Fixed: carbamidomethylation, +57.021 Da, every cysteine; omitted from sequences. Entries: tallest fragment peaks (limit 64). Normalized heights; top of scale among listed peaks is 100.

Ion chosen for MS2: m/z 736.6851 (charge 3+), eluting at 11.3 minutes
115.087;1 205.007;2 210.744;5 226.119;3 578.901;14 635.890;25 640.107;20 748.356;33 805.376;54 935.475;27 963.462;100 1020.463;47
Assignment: [-17.0265]-QPAASRPGSQPQSQGPGASSSSR - 60%
Precursor neutral mass: 2207.033 Da
Matched peaks: 748.356 -> y8, 805.376 -> y9, 1020.463 -> y11, 963.462 -> b10, 935.475 -> a10, 226.119 -> int(QP)

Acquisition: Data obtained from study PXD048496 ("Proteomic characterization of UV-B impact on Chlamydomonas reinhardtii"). Biological source: Chlamydomonas reinhardtii. Enzyme used for proteolysis: trypsin. Instrument: Q Exactive HF.